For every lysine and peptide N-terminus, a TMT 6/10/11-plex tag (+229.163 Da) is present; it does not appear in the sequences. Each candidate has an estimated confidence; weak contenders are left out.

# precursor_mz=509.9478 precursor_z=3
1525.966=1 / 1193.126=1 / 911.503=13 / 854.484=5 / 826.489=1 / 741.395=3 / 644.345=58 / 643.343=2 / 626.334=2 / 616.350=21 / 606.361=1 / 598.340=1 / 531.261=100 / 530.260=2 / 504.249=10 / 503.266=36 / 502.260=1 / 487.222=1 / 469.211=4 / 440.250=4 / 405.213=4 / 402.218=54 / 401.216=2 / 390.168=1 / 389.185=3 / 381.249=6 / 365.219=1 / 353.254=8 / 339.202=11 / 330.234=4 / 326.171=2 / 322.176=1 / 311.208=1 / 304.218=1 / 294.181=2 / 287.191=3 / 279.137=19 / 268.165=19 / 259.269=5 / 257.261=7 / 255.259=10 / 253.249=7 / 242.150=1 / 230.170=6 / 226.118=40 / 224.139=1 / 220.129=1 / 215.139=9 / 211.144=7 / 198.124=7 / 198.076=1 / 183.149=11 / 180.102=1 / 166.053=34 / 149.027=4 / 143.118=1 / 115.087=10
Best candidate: GDELPLGIPQLM[+15.9949]
Confidence in the match: near certain, 99%
Modifications: oxidation on M12; Chemical formula: C65[13C]4H115N14[15N]O21S; Calculated mass: 1526.8217 Da; Error: -0.1 ppm; Intensity explained: 85%; Backbone bonds with an ion: 10 of 11; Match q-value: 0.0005; Protein: Oil body-associated protein 1A (KIW84_052913, A0A9D4WRN6); Position in protein: 152-163; Species: Pisum sativum; Measured neutral mass: 1526.822 Da; Peptide ends: one end was not made by the enzyme; Stretches of unproven order: P9-Q10
What each peak is: y1 at 166.053, int. LP-CO at 183.149, int. PQ-CO at 198.124, int. LP at 211.144, y2-CH4SO at 215.139, int. PQ at 226.118, whole tag at 230.170, int. QL at 242.150, int. PLG at 268.165, y2 at 279.137, b1 at 287.191, int. IPQ at 339.202, int. LPLG at 381.249, y3-H2O at 389.185, y3-NH3 at 390.168, b2 at 402.218, y4-CH4SO at 440.250, y4-NH3 at 487.222, a3 at 503.266, y4 at 504.249, b3 at 531.261, int. PLGIPQ at 606.361, a4 at 616.350, b4-H2O at 626.334, b4 at 644.345, b5 at 741.395, a6 at 826.489, b6 at 854.484, b7 at 911.503

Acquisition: Sample origin: Lathyrus oleraceus subsp. oleraceus. Experimental condition: material: seed protein isolate. Digestion protease: trypsin. Measured on Q Exactive.